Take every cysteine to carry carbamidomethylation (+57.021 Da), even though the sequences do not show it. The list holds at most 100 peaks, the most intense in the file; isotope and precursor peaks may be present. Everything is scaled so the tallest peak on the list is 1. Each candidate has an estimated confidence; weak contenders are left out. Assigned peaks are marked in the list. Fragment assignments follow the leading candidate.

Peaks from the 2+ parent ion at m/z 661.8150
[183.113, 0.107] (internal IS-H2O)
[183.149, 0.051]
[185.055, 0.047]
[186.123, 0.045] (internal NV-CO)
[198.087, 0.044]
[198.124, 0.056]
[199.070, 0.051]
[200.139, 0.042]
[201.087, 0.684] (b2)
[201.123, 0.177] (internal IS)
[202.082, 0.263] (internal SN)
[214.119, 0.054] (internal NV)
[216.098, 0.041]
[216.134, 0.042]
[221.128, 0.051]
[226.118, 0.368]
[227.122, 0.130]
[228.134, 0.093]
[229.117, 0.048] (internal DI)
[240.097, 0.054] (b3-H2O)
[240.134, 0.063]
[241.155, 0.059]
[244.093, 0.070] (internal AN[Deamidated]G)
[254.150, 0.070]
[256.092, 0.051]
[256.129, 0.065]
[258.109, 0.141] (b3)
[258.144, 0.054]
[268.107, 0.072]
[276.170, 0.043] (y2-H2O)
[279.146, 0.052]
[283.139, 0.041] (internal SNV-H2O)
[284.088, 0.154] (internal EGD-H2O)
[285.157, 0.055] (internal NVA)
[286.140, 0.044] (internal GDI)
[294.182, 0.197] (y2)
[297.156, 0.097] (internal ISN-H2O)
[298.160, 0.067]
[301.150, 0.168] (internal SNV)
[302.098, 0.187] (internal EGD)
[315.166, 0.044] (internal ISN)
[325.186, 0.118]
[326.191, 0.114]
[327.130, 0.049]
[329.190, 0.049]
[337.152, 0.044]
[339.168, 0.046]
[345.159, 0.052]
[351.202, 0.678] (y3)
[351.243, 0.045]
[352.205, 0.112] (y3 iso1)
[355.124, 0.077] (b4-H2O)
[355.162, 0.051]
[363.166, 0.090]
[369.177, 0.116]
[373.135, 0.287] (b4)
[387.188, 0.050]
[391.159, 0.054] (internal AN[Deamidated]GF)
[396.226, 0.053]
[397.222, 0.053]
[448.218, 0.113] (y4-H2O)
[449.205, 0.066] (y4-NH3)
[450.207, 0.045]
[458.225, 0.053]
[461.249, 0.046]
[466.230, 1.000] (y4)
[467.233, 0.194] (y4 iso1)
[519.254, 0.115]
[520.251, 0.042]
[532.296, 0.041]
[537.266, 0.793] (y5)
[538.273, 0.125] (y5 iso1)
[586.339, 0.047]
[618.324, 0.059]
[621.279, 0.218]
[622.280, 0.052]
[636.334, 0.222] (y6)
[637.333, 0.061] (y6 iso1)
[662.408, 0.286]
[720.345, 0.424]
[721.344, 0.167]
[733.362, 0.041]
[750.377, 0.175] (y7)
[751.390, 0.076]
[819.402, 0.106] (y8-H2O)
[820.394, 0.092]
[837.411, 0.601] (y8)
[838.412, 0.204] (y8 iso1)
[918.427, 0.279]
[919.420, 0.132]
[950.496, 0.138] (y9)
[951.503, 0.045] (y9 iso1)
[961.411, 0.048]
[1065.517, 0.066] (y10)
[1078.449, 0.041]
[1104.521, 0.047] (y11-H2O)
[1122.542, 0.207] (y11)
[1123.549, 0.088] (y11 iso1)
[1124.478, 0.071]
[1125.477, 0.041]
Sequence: AEGDISNVAN[Deamidated]GFK
How sure: high
Other possibilities: n/a
Elemental formula: C56H87N15O22
Monoisotopic mass: 1321.6150 Da
Precursor error: +0.3 ppm
Matched intensity: 62%
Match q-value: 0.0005
Protein: Ataxin-10 (ATXN10, Q9UBB4)
Residues: 359-371
Species: Homo sapiens
Neutral mass: 1321.615 Da
Order not shown by the fragments: A1-E2, F12-K13

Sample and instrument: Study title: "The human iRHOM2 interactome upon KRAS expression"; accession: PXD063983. This one is from Homo sapiens. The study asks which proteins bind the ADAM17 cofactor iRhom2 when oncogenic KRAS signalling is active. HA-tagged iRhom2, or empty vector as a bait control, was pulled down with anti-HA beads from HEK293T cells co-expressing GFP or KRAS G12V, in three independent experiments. Experimental condition: material: cells (anti-HA immunoprecipitate); genotype: HA-iRhom2 wild type; treatment: KRAS G12V expression; medium: DMEM high glucose with 10% FBS; extract: anti-HA pull-down, on-bead tryptic digest. The sample was digested using trypsin. The mass spectrometer used was Q Exactive, with HCD as the fragmentation method.